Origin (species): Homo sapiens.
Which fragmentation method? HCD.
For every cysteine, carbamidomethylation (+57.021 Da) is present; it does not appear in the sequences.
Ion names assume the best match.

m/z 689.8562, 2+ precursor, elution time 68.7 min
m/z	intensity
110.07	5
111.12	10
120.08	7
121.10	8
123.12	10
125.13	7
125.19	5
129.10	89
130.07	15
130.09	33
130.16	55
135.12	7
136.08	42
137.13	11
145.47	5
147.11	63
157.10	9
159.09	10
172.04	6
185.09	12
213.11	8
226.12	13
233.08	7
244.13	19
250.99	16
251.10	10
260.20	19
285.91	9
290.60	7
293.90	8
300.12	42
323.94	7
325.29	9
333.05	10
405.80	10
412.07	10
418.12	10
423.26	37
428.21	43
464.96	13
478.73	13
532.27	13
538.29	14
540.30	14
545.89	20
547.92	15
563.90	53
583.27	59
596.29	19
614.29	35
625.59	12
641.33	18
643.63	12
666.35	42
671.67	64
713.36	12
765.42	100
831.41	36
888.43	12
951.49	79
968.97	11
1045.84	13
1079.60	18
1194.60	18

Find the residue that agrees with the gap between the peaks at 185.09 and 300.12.
For a gap of 115.03, the match is aspartate (D), with residue mass 115.03.

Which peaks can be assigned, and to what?
- 765.42: y6
- 129.10: y1-H2O
- 951.49: y7
- 147.11: y1
- 428.21: b4
- 666.35: y5
- 136.08: immonium Y
- 300.12: b3
- 423.26: y3
- 614.29: b5
- 130.09: y1-NH3
- 260.20: y2
- 596.29: b5-H2O
- 244.13: int DK
- 1079.60: y8
- 641.33: y10²⁺
- 538.29: y4
- 540.30: y8²⁺
- 478.73: b8²⁺
- 185.09: b2
- 713.36: b6
- 159.09: immonium W
- 157.10: a2

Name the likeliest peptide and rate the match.
PSDKWVQDYIK (confidence 99%)

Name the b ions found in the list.
b2, b3, b4, b5, b6 and b8.

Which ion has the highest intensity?
m/z 765.42 represents y6, namely the last 6 residues (VQDYIK), charge 1+.

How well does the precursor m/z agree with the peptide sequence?
With a calculated m/z of 689.8537, the error comes to +3.6 ppm.